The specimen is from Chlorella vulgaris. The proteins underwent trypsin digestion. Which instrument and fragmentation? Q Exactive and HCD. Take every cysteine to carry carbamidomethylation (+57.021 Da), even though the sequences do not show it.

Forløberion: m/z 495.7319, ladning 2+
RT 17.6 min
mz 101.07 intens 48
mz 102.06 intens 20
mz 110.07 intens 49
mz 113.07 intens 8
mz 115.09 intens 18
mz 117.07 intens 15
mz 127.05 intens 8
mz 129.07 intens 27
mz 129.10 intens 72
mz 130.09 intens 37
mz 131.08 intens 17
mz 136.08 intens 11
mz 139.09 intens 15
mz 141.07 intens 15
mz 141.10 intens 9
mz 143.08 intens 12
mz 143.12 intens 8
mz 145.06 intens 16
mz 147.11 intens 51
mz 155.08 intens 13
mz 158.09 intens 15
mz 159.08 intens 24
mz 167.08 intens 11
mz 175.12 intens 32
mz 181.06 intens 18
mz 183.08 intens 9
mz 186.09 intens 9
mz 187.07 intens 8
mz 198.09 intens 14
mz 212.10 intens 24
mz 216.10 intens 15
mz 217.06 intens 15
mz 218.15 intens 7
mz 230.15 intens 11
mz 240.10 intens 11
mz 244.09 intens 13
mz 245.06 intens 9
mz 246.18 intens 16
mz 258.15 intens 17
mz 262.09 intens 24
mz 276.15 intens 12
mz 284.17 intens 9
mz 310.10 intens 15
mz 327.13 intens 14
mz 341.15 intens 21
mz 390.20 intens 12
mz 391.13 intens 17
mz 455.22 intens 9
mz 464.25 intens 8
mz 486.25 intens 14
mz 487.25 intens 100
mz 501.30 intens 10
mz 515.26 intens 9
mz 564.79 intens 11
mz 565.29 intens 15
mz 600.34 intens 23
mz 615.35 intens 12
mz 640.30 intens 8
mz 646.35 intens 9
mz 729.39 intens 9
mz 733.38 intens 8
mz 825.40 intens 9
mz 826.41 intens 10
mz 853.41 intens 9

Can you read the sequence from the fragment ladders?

The precursor's neutral mass is 989.449 Da, given m/z 495.7319 and charge 2+.

y ladder, read from the C-terminal end, beginning with water plus a proton (19.018):
y1 147.11: +128.09 = K
y2 276.15: +129.04 = E
y3 390.20: +114.05 = N
y4 487.25: +97.05 = P
y5 600.34: +113.09 = L/I
y6 729.39: +129.05 = E
Subtracting the last y ion from MH+: 261.07 = a mass that would fit C(+57.02) + T, or M(+15.99) + N

From a start of one proton (1.007), the b ions read from the N-terminal end:
b2 262.09: +261.08 = a mass that would fit C(+57.02) + T, or M(+15.99) + N
b3 391.13: +129.04 = E

Together the steps give {261.08}ELPNEK, with each open stretch written as its mass. Leu and Ile weigh the same, so both are written L.

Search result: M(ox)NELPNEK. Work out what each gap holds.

The gap of 261.08 is M(ox)N, calculated 261.078.
Its calculated mass is 989.449 Da, and the precursor gives 989.449.

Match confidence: high
Explained peaks:
m/z 487.25: y4
m/z 129.10: y1-H2O
m/z 147.11: y1
m/z 130.09: y1-NH3
m/z 262.09: b2
m/z 600.34: y5
m/z 341.15: int PNE
m/z 102.06: E immonium
m/z 391.13: b3
m/z 258.15: y2-H2O
m/z 198.09: b2-CH4SO
m/z 327.13: b3-CH4SO
m/z 390.20: y3
m/z 276.15: y2
m/z 729.39: y6
m/z 245.06: b2-NH3